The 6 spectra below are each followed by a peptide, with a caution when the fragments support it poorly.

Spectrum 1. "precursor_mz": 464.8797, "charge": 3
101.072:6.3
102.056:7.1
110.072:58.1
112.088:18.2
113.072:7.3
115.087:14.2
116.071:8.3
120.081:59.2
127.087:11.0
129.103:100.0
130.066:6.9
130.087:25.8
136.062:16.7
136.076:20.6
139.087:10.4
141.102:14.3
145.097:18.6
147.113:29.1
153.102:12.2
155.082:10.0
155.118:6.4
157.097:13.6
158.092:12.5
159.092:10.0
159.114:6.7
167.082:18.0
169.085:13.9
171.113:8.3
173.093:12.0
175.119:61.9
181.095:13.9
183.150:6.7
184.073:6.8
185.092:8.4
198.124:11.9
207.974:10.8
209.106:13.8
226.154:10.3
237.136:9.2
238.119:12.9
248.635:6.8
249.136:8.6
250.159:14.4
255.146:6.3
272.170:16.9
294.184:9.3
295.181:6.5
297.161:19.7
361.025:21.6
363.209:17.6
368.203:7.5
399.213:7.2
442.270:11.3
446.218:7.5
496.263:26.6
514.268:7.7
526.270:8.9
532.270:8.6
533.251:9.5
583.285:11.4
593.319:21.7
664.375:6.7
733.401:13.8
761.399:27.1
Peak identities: no ion series assigned
Peptide call: no peptide assigned

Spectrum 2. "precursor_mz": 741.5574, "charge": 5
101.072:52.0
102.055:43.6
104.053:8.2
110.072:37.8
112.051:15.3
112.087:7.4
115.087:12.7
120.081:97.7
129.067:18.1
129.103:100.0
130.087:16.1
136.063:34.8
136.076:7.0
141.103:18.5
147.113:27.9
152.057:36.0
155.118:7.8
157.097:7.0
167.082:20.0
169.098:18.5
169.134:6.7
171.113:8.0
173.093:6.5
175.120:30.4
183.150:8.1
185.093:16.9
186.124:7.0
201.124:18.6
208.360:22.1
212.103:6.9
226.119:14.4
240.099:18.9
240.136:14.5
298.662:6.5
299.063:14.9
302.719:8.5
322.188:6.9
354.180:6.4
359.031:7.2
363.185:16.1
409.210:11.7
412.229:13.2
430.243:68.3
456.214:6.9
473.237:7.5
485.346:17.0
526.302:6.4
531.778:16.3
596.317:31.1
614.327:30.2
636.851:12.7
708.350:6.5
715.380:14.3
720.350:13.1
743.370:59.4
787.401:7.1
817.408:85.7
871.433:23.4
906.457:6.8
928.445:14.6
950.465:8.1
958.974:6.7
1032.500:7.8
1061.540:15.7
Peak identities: no ion series assigned
Peptide call: unidentified

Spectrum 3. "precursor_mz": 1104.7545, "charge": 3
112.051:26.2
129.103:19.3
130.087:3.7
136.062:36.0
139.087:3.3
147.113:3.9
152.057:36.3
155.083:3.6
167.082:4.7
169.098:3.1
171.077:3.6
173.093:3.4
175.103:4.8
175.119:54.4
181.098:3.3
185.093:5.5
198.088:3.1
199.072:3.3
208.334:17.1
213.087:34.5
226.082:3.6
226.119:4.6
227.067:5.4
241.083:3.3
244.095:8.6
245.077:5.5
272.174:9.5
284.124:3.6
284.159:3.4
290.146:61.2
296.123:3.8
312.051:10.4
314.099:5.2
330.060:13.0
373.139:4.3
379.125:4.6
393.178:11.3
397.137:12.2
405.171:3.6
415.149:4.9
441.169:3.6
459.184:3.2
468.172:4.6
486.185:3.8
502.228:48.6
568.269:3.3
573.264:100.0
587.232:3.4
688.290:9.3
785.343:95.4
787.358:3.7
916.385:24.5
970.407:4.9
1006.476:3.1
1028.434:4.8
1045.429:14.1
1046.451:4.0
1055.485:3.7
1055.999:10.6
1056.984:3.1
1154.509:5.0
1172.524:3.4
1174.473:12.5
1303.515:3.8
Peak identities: no ion series assigned
Peptide call: unassigned

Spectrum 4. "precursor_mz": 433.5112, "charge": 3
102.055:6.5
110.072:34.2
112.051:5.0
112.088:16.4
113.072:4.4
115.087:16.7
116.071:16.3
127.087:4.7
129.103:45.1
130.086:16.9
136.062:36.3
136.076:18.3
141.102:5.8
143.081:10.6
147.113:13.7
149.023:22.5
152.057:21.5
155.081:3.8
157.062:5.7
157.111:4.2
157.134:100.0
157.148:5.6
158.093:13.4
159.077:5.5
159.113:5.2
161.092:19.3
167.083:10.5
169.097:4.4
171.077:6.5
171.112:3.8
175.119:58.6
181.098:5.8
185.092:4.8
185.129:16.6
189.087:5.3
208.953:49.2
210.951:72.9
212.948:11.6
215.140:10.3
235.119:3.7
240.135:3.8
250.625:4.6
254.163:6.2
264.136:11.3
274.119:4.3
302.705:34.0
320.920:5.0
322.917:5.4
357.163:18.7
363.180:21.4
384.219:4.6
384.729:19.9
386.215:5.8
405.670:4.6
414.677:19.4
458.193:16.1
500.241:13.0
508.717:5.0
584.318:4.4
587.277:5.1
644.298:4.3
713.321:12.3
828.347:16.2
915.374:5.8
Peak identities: 175.119 -> y1 +R; 363.180 -> y3 +GM; 500.241 -> y4 +H; 250.625 -> y4^2+; 587.277 -> y5 +S; 644.298 -> y6 +G; 185.129 -> b2 +AI; 157.111 -> y1-H2O; 158.093 -> y1-NH3; 713.321 -> y7-H3PO4; 357.163 -> y7-H3PO4^2+; 828.347 -> y8-H3PO4; 414.677 -> y8-H3PO4^2+; 915.374 -> y9-H3PO4; 458.193 -> y9-H3PO4^2+; 508.717 -> y10-H3PO4^2+; 157.134 -> a2; 110.072 -> immonium H; 112.088 -> immonium R-NH3
Peptide call: AITSDS[+79.9663]GSHGMR
Certainty: confident, 99%

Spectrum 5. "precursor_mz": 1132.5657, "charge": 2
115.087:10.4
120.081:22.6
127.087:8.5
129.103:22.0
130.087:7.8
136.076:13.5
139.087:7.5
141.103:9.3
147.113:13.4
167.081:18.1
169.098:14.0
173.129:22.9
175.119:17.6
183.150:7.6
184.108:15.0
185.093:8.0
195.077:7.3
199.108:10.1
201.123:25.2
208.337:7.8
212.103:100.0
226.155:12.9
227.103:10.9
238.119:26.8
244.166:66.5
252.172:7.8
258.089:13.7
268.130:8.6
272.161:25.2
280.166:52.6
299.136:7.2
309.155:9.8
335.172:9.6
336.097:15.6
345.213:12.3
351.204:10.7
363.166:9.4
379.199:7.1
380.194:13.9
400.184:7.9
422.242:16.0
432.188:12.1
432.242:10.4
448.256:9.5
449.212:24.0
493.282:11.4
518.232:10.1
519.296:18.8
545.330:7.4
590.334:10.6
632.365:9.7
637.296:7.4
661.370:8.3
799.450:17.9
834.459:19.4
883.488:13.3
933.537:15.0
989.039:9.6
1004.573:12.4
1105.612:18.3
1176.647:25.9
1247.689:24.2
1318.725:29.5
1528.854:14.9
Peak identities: no ion series assigned
Peptide call: none found

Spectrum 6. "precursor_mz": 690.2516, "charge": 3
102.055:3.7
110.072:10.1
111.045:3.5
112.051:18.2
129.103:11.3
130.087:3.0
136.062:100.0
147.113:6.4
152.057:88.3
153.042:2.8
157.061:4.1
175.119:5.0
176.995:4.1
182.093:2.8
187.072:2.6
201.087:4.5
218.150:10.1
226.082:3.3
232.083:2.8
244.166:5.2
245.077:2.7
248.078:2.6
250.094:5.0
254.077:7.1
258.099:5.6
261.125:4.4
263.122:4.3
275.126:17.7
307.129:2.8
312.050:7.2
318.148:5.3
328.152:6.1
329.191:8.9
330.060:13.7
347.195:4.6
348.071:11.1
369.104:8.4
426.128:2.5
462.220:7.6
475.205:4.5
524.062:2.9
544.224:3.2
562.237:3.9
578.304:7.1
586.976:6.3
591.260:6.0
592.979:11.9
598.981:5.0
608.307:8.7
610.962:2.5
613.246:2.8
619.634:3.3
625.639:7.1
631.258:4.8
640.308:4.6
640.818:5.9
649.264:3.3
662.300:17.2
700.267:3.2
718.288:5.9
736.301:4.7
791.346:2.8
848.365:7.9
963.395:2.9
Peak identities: no ion series assigned
Peptide call: no peptide assigned

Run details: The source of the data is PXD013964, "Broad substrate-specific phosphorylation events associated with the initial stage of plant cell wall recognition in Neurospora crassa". The specimen is from Neurospora crassa. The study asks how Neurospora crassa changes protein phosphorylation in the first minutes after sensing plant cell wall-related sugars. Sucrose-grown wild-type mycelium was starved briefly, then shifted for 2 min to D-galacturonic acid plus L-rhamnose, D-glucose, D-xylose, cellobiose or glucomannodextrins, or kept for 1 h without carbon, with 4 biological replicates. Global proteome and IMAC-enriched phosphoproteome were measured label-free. Measurements were performed with Q Exactive as the instrument.